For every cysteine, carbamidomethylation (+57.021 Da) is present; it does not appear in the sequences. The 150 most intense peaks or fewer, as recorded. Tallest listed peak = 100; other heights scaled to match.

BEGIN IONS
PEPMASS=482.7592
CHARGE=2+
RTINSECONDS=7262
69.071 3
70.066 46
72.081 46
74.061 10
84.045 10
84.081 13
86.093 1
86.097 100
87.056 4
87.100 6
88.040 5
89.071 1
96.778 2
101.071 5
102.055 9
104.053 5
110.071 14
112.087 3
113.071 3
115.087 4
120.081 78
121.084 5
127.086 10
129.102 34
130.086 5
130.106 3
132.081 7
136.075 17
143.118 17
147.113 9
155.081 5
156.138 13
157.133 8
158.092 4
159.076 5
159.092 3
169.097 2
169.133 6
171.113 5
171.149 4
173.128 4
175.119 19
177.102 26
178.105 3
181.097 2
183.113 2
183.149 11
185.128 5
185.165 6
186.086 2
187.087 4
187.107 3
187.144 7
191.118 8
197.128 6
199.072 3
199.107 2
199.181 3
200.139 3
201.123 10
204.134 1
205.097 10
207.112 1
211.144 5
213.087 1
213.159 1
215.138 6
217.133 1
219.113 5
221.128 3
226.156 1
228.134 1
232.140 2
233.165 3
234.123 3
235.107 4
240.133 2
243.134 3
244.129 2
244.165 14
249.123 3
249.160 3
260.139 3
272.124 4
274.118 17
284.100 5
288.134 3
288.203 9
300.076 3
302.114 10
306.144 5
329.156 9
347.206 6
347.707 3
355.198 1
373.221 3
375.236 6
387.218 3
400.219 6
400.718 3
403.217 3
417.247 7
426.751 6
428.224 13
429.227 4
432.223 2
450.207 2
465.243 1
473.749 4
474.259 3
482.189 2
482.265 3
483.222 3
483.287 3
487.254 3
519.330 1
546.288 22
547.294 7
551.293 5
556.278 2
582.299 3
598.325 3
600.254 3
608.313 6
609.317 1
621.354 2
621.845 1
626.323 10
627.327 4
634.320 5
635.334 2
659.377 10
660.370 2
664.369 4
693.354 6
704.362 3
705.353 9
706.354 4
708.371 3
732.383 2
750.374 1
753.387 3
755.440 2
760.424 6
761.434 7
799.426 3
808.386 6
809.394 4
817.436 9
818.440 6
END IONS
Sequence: FGTIEELR, near certain
PTMs: none
Molecular formula: C43H69N11O14
Share of listed intensity explained: 36%
Cleavages seen: 7 of 7
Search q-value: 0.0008
Precursor neutral mass: 963.504 Da
Peptide ends: one end was not made by the enzyme
Residues the ladder does not order: none
Assignments:
74.061 → Imm-T
84.045 → Imm-E-H2O
86.097 → Imm-L/I
87.100 → Imm-L/I isotope
102.055 → Imm-E
112.087 → Imm-R-NH3
120.081 → Imm-F
121.084 → Imm-F isotope
158.092 → y1-NH3
175.119 → y1
177.102 → a2
178.105 → a2 isotope
187.087 → b2-H2O
205.097 → b2
288.134 → b3-H2O
288.203 → y2
306.144 → b3
400.219 → y3-NH3
417.247 → y3
473.749 → parent-H2O^2+
546.288 → y4
547.294 → y4 isotope
659.377 → y5
760.424 → y6
799.426 → y7-H2O
817.436 → y7
818.440 → y7 isotope

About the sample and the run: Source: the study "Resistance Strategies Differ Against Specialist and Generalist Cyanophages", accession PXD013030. The proteins were cleaved with trypsin. Fragmentation by HCD; spectra measured on Q Exactive.